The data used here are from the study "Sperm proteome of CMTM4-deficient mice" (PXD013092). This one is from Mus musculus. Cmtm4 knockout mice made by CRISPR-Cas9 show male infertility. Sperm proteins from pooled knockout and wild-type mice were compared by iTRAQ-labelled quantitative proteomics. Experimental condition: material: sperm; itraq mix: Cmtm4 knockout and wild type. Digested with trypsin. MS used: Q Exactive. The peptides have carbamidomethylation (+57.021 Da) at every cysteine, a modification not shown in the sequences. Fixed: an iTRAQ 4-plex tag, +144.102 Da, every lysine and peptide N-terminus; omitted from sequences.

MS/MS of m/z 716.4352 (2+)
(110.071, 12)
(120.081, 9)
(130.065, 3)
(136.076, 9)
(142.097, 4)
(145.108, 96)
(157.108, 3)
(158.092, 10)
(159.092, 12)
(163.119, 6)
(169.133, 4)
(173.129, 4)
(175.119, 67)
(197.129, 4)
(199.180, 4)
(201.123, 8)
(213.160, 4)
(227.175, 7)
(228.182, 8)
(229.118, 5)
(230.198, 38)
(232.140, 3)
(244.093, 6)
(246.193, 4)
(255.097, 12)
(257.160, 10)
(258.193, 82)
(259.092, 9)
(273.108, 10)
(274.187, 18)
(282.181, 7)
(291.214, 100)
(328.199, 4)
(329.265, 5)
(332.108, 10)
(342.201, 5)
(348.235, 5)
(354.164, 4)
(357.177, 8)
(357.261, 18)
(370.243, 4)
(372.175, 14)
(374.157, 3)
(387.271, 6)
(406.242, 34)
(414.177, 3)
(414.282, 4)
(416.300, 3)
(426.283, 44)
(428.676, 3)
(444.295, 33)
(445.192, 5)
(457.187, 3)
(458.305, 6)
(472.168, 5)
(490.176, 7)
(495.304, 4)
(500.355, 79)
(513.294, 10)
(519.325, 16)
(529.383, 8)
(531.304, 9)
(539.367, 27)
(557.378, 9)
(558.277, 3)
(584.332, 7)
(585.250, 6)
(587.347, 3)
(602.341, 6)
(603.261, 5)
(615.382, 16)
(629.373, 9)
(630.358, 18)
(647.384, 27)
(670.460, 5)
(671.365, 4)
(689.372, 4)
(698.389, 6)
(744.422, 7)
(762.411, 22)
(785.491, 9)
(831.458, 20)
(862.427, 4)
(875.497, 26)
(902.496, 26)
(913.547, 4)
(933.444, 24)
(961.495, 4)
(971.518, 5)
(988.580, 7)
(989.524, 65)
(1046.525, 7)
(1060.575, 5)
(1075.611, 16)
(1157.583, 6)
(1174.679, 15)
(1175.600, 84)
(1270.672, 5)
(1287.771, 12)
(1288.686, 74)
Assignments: y1+ = 291.214, y2+ = 406.242, y3+ = 519.325, y4+ = 647.384, y5+ = 762.411, y6+ = 875.497, y7+ = 988.580, y8+ = 1075.611, y9+ = 1174.679, b1+ = 258.193, b2+ = 357.261, b3+ = 444.295, b4+ = 557.378, b5+ = 670.460, b6+ = 785.491, b7+ = 913.547, y1-NH3+ = 274.187, y4-H2O+ = 629.373, y4-NH3+ = 630.358, b3-H2O+ = 426.283, b4-H2O+ = 539.367, a1+ = 230.198, a2+ = 329.265, a3+ = 416.300, a4+ = 529.383, int IID = 342.201, int IDQ = 357.177, cleaved tag = 145.108
Shortlist:
1. LVSIIDQIDK 0.99
PTMs: only the fixed ones
Error: -2.1 ppm
Cleavages seen: 9 of 9
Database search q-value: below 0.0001
Organism: Mus musculus
Stretches of unproven order: none